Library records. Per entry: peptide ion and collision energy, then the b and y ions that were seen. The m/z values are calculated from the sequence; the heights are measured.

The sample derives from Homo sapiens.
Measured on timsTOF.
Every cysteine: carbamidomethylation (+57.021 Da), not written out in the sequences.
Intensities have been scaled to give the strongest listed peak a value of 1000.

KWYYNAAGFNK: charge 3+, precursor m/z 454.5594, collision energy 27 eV
261.156 | 727 = y2+
465.246 | 1000 = y4+
478.245 | 521 = b3+
536.283 | 667 = y5+
641.308 | 342 = b4+
721.363 | 154 = y7+
755.351 | 957 = b5+
826.388 | 376 = b6+

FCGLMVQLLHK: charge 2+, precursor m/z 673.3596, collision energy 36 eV
284.172 | 393 = y2+
308.106 | 455 = b2+
365.128 | 625 = b3+
397.256 | 581 = y3+
478.212 | 540 = b4+
510.340 | 478 = y4+
609.252 | 397 = b5+
638.398 | 442 = y5+
708.321 | 299 = b6+
737.467 | 1000 = y6+
836.379 | 250 = b7+
868.507 | 692 = y7+
949.463 | 170 = b8+
981.591 | 277 = y8+
1038.613 | 875 = y9+
1062.547 | 263 = b9+
1198.644 | 335 = y10+

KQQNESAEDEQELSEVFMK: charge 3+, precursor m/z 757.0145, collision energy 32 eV
425.222 | 293 = y3+
458.212 | 359 = b8++
499.262 | 251 = b4+
515.725 | 421 = b9++
524.290 | 1000 = y4+
555.779 | 270 = y9++
580.247 | 382 = b10++
628.305 | 336 = b5+
644.276 | 93 = b11++
653.333 | 255 = y5+
708.797 | 583 = b12++
715.337 | 309 = b6+
740.365 | 498 = y6+
742.335 | 232 = y12++
765.339 | 382 = b13++
786.374 | 293 = b7+
808.855 | 324 = b14++
821.369 | 432 = y14++
853.449 | 359 = y7+
915.417 | 228 = b8+
922.911 | 375 = b16++
982.491 | 201 = y8+
1030.444 | 262 = b9+
1159.486 | 39 = b10+
1287.545 | 143 = b11+

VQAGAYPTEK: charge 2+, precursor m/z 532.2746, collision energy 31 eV
228.134 | 113 = b2+
276.155 | 119 = y2+
299.171 | 187 = b3+
356.193 | 193 = b4+
377.203 | 377 = y3+
474.256 | 1000 = y4+
590.293 | 83 = b6+
637.319 | 306 = y5+
708.356 | 309 = y6+
765.378 | 312 = y7+
836.415 | 798 = y8+
917.436 | 92 = b9+
964.473 | 151 = y9+

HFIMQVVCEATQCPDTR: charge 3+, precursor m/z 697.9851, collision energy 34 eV
276.167 | 531 = y2+
285.135 | 288 = b2+
329.163 | 562 = b5++
378.697 | 506 = b6++
391.194 | 331 = y3+
398.219 | 300 = b3+
428.231 | 431 = b7++
488.246 | 612 = y4+
508.246 | 562 = b8++
529.259 | 794 = b4+
572.768 | 700 = b9++
619.250 | 481 = y10++
648.277 | 744 = y5+
657.318 | 1000 = b5+
658.810 | 862 = b11++
756.386 | 888 = b6+
776.336 | 675 = y6+
802.855 | 744 = b13++
855.455 | 344 = b7+
877.383 | 419 = y7+
948.420 | 444 = y8+
1015.485 | 256 = b8+
1077.463 | 319 = y9+
1144.528 | 419 = b9+
1215.565 | 363 = b10+
1237.494 | 481 = y10+
1336.562 | 144 = y11+

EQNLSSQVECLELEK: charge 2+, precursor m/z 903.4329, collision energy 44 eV
258.108 | 764 = b2+
372.151 | 780 = b3+
389.239 | 561 = y3+
485.235 | 537 = b4+
518.282 | 252 = y4+
572.267 | 431 = b5+
659.299 | 1000 = b6+
791.397 | 390 = y6+
886.427 | 366 = b8+
920.439 | 366 = y7+
1019.508 | 521 = y8+
1147.566 | 350 = y9+
1234.598 | 455 = y10+
1321.630 | 366 = y11+
1434.714 | 488 = y12+

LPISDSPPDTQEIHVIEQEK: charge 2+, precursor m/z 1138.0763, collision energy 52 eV
526.287 | 456 = b5+
533.257 | 1000 = y4+
613.319 | 641 = b6+
646.341 | 485 = y5+
710.372 | 573 = b7+
745.409 | 563 = y6+
922.452 | 204 = b9+
1393.685 | 87 = b13+
1565.781 | 417 = y13+

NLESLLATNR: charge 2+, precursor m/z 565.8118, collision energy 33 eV
357.177 | 746 = b3+
461.247 | 500 = y4+
557.293 | 746 = b5+
574.331 | 455 = y5+
741.414 | 664 = b7+
774.447 | 1000 = y7+
903.489 | 964 = y8+

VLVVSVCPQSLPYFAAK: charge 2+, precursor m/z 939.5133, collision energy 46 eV
312.228 | 580 = b3+
411.297 | 563 = b4+
436.255 | 460 = y4+
498.329 | 1000 = b5+
597.397 | 421 = b6+
696.372 | 762 = y6+
757.428 | 500 = b7+
809.456 | 460 = y7+
896.488 | 675 = y8+
1121.599 | 508 = y10+
1281.630 | 278 = y11+